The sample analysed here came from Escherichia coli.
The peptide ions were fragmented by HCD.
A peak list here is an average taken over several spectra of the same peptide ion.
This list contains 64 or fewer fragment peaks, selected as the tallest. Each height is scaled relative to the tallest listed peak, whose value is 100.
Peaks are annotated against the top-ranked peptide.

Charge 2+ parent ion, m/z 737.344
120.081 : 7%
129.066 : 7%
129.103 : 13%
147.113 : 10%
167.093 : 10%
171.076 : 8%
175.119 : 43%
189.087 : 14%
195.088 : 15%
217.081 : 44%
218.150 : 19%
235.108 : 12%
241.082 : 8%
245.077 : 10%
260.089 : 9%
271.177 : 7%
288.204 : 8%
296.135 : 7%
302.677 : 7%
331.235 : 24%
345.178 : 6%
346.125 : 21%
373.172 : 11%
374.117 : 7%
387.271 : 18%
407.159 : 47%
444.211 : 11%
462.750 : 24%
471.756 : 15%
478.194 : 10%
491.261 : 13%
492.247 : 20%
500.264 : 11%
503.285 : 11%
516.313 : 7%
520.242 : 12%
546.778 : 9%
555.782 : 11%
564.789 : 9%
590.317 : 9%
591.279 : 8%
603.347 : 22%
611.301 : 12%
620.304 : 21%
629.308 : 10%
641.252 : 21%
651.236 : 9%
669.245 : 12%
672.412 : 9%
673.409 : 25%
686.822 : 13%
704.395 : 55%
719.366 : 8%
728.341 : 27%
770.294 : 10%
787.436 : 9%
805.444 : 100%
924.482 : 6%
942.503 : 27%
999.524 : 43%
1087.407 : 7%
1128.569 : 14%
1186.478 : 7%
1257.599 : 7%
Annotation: 175.119 [y1 +R], 288.204 [y2 +I], 387.271 [y3 +V], 516.313 [y4 +E], 603.347 [y5 +S], 704.395 [y6 +T], 805.444 [y7 +T], 942.503 [y8 +H], 471.756 [y8++], 999.524 [y9 +G], 500.264 [y9++], 1128.569 [y10 +E], 564.789 [y10++], 1257.599 [y11 +E], 629.308 [y11++], 686.822 [y12++ +D], 217.081 [b2 +TD], 346.125 [b3 +E], 669.245 [b6 +EGH], 770.294 [b7 +T], 1087.407 [b10 +TSE], 1186.478 [b11 +V], 271.177 [y2-NH3], 787.436 [y7-H2O], 924.482 [y8-H2O], 462.750 [y8-H2O++], 491.261 [y9-H2O++], 555.782 [y10-H2O++], 620.304 [y11-H2O++], 651.236 [b6-H2O], 189.087 [a2], 641.252 [a6], 728.341 [precursor-H2O++], 167.093 [int(GH-CO)], 195.088 [int(GH)], 245.077 [int(DE)], 296.135 [int(GHT)], 374.117 [int(DEE)]
Best match: TDEEGHTTSEVIR
Estimated probability: 99%
Formula: C59H96N18O26
Matched intensity: 68%
Cleavages seen: 12 of 12
Residues the ladder does not order: none